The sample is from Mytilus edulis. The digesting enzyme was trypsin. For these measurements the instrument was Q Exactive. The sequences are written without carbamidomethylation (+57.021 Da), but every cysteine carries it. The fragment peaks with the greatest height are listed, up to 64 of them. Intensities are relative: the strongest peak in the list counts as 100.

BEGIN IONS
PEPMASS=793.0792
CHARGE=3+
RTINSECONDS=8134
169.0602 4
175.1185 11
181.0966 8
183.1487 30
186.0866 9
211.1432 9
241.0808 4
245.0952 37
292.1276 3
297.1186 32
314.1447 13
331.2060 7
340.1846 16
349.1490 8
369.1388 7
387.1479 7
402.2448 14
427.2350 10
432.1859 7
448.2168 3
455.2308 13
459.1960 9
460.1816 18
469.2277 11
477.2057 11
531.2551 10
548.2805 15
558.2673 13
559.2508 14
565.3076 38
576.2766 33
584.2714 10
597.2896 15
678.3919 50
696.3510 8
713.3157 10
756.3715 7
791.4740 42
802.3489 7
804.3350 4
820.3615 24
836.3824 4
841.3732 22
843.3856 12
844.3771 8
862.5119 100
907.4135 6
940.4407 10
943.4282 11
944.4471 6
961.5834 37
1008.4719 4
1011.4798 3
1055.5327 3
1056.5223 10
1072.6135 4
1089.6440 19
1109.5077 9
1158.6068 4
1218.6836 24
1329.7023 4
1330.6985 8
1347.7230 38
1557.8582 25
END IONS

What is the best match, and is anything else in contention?
QGQYVPM(ox)PIEEQVAIIYAGVR
ID confidence: very high, 99%
Alternative assignments: n/a

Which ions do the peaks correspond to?
175.12 (y1+); 331.21 (y3+); 402.24 (y4+); 565.31 (y5+); 678.39 (y6+); 791.47 (y7+); 862.51 (y8+); 961.58 (y9+); 1089.64 (y10+); 1218.68 (y11+); 1347.72 (y12+); 1557.86 (y14+); 186.09 (b2+); 314.14 (b3+); 477.21 (b4+); 576.28 (b5+); 820.36 (b7+); 548.28 (y5-NH3+); 1072.61 (y10-NH3+); 1329.70 (y12-H2O+); 1330.70 (y12-NH3+); 169.06 (b2-NH3+); 297.12 (b3-NH3+); 459.20 (b4-H2O+); 460.18 (b4-NH3+); 558.27 (b5-H2O+); 559.25 (b5-NH3+); 802.35 (b7-H2O+); 183.15 (int. PI-CO); 211.14 (int. PI); 245.10 (int. PM(ox)); 292.13 (int. QY); 340.18 (int. PIE); 349.15 (int. GQY); 369.14 (int. EEQ-H2O); 387.15 (int. EEQ); 448.22 (int. GQYV); 455.23 (int. PM(ox)PI); 469.23 (int. PIEE); 584.27 (int. PM(ox)PIE); 597.29 (int. PIEEQ); 696.35 (int. PIEEQV); 713.32 (int. PM(ox)PIEE)

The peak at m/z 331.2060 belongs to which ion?
The identity of the m/z 331.2060 peak is y3+: the last 3 residues (GVR), charge 1+.

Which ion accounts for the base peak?
The peak at m/z 862.5119 is y8+: the last 8 residues (AIIYAGVR), charge 1+.

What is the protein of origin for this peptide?
ATP synthase subunit alpha (MEDL_55948, A0A8S3UNN8), residues 472 to 492; number of other genes with the same peptide: 1.

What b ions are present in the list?
b2, b3, b4, b5 and b7.